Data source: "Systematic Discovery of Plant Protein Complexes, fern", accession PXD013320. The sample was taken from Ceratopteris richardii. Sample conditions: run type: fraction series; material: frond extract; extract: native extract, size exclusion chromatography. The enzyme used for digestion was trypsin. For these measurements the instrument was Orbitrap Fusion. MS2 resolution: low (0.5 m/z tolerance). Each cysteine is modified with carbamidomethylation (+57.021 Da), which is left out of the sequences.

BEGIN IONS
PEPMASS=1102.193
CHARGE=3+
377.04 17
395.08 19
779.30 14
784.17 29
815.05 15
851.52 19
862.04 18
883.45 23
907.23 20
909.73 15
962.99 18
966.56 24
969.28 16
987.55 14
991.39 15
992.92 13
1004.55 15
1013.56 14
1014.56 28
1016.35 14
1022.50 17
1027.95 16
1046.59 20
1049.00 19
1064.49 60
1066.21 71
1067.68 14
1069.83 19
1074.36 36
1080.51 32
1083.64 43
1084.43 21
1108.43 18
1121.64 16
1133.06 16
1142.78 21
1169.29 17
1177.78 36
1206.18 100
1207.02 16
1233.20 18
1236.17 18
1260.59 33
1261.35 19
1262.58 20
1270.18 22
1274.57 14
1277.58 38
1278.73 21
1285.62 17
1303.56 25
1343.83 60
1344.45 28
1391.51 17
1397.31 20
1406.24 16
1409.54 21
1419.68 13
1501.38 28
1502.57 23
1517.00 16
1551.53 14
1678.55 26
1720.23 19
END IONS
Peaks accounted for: 851.52: y7, 966.56: y8 +D, 1303.56: y11 +SSY, 1014.56: y18++, 1064.49: y19++ +V, 1177.78: y22++ +AVG, 1206.18: y23++ +G, 1270.18: y24++ +Q, 1343.83: y25++ +F, 962.99: y27+++ +SL, 1501.38: y28++ +D, 1022.50: b10, 1121.64: b11 +V, 1277.58: b13 +GV, 1409.54: b27++, 1285.62: y11-H2O, 1004.55: b10-H2O, 1260.59: b13-NH3, 1083.64: y30+++ or y20-H2O++, 1278.73: b13 isotope
Ranking: {"GFVDSLFQGAVGVGTQHAVMSSYDYISQGQR": 0.90}
PTMs: none | Elemental formula: C145H218N40O47S | Theoretical neutral mass: 3303.5619 Da | Explained intensity: 42% | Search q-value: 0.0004 | Measured neutral mass: 3303.557 Da | Order not fixed by the main ion series: G1-V3, S5-L6, G14-M20, S21-Y23, Y25-S27, Q28-R31